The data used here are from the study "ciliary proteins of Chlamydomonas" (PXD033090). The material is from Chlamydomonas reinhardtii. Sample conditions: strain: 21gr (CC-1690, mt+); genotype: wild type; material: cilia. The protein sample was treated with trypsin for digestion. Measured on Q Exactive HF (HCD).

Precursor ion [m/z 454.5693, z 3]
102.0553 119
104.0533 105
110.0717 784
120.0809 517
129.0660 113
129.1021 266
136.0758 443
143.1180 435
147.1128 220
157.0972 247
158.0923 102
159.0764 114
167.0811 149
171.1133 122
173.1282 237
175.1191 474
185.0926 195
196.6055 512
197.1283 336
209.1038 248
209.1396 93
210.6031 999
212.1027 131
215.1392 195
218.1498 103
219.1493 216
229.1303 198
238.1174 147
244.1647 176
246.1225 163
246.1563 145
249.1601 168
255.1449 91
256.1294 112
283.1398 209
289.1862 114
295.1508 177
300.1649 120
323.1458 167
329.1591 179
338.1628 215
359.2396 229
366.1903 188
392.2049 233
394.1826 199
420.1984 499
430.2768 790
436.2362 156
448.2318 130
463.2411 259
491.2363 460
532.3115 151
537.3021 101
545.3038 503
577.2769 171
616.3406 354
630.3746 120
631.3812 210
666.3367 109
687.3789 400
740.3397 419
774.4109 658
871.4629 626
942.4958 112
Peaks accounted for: 110.0717: Imm-H, 129.0660: internal-GA, 157.0972: internal-PS-28, 158.0923: y1-17, 159.0764: internal-SA, 167.0811: internal-PS-18, 175.1191: y1, 185.0926: internal-PS, 209.1038: internal-AH, 210.6031: b5^2, 212.1027: b3, 229.1303: y2-17, 238.1174: internal-APS-18, 246.1225: b6^2, 246.1563: y2, 255.1449: a4, 256.1294: internal-APS, 283.1398: b4, 323.1458: internal-GGAH, 329.1591: b8-18^2, 338.1628: b8^2, 359.2396: y3, 392.2049: a5, 420.1984: b5, 430.2768: y4, 436.2362: y9^2, 463.2411: y10-17^2, 491.2363: b6, 545.3038: y5, 616.3406: y6, 687.3789: y7, 774.4109: y8, 871.4629: y9, 942.4958: y10
Top hit: PGGAHAPSAADALAR
Estimated probability: 0.99
Modified residues: none | Precursor mass error: +1.0 ppm | Bond coverage: 12 of 14 | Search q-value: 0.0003 | From protein: Flagellar associated protein (CHLRE_12g536600v5, A0A2K3D574) | Organism: Chlamydomonas reinhardtii | Order not fixed by the main ion series: P1-G3